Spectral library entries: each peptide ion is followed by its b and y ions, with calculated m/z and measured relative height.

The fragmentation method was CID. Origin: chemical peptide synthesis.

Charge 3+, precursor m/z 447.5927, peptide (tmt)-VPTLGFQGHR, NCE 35
156.593	10 "y2(2+)"
175.119	140 "y1"
185.103	10 "y3(2+)"
249.133	80 "y4(2+)"
312.178	310 "y2"
322.667	250 "y5(2+)"
329.239	180 "b1"
351.178	529 "y6(2+)"
369.199	999 "y3"
407.720	240 "y7(2+)"
426.291	50 "b2"
497.258	849 "y4"
506.770	60 "y9(2+)"
527.339	779 "b3"
583.830	200 "b9(2+)"
640.423	420 "b4"
644.326	270 "y5"
697.445	989 "b5"
701.348	619 "y6"
814.432	40 "y7"
844.513	130 "b6"
972.572	20 "b7"
1029.593	10 "b8"

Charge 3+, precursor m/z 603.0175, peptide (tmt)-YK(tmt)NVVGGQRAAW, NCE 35
205.097	50 "y1"
276.134	33 "y2"
375.749	117 "b2(2+)"
393.234	83 "b1"
432.771	682 "b3(2+)"
482.305	999 "b4(2+)"
503.272	33 "y4"
529.281	67 "y10(2+)"
531.839	533 "b5(2+)"
560.350	233 "b6(2+)"
588.861	150 "b7(2+)"
652.890	133 "b8(2+)"
688.353	83 "y6"
707.909	200 "y11(2+)"
730.941	50 "b9(2+)"
745.374	583 "y7"
766.459	50 "b10(2+)"
801.978	266 "b11(2+)"
844.442	500 "y8"
864.534	17 "b3"
943.511	83 "y9"
963.603	17 "b4"
1057.554	67 "y10"

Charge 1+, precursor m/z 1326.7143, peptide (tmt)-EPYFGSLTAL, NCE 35
456.266	30 "b2"
619.329	190 "b3"
708.393	60 "y7"
766.397	470 "b4"
823.419	210 "b5"
910.451	549 "b6"
968.509	659 "y9"
1023.535	669 "b7"
1124.583	849 "b8"
1195.620	999 "b9"